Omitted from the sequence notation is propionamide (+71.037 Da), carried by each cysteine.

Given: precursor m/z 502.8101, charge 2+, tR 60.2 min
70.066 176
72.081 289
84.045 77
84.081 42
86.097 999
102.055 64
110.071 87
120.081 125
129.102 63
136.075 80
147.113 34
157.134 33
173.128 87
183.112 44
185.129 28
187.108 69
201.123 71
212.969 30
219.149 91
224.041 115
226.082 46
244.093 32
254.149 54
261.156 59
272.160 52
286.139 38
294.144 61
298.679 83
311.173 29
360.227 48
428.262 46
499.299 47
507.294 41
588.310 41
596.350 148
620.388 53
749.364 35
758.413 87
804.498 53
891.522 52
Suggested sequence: ISALLFVNK (99%)
Formula: C48H81N11O12
Calculated mass: 1003.6066 Da
Mass error: -1.0 ppm
Backbone bonds with an ion: 7 of 8
Protein: Glutathione S-transferase LANCL1 (LANCL1, F1MVX2)
Position in protein: 159-167
Taxon: Bos taurus
Observed mass: 1003.606 Da
Cleavage: one end was not made by the enzyme
Residues whose order the peaks leave open: none
Explained peaks: [(72.08, "immonium V"), (84.08, "immonium K-NH3"), (86.10, "immonium L/I"), (120.08, "immonium F"), (129.10, "y1-H2O"), (147.11, "y1"), (157.13, "internal AL-CO"), (173.13, "a2"), (183.11, "b2-H2O"), (185.13, "internal AL"), (201.12, "b2"), (254.15, "y4++"), (261.16, "y2"), (272.16, "b3"), (360.23, "y3"), (507.29, "y4"), (804.50, "y7"), (891.52, "y8")]

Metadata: Biological source: Bos taurus. The sample: strain: German Holstein; material: kidney cortex and medulla; medium: total mixed ration, 15% crude protein. Proteolytic enzyme: trypsin. Data acquired on Q Exactive HF.